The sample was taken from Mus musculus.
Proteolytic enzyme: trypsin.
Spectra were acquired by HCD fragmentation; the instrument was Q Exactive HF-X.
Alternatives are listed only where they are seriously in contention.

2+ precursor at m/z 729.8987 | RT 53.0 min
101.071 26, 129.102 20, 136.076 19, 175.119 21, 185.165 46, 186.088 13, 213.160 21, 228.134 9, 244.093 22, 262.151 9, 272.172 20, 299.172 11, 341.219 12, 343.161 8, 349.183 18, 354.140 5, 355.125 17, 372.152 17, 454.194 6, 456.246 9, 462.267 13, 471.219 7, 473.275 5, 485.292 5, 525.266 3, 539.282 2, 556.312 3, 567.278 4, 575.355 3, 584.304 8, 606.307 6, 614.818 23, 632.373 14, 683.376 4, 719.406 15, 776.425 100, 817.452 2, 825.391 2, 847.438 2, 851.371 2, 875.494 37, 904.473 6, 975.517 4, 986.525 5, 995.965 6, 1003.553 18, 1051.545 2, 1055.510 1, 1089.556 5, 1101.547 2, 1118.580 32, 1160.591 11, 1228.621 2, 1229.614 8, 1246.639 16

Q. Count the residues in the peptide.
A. Number of residues: 14.

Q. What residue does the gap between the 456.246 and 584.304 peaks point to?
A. That is a gap of 128.058, so it matches glutamine (Q) (residue mass 128.059).

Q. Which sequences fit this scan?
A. LVQDQVGSGLLSSR
Match confidence: 99%

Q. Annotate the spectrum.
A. 101.071: imm Q | 175.119: y1 | 185.165: a2 | 213.160: b2 | 228.134: internal-VQ | 244.093: internal-QD | 262.151: y2 | 341.219: b3 | 343.161: internal-VQD | 349.183: y3 | 372.152: internal-QDQ | 456.246: b4 | 462.267: y4 | 471.219: internal-VQDQ | 556.312: a5 | 567.278: b5-NH3 | 575.355: y5 | 584.304: b5 | 614.818: y12-H2O^2 | 632.373: y6 | 683.376: b6 | 719.406: y7 | 776.425: y8 | 875.494: y9 | 986.525: y10-NH3 | 1003.553: y10 | 1101.547: y11-NH3 | 1118.580: y11 | 1228.621: y12-H2O | 1229.614: y12-NH3 | 1246.639: y12

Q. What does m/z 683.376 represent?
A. The annotation at m/z 683.376 is b6, which stands for the first 6 residues (LVQDQV), charge 1+.

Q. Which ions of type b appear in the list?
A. b2, b3, b4, b5 and b6.

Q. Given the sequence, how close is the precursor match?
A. Expected m/z 729.8992; deviation -0.7 ppm.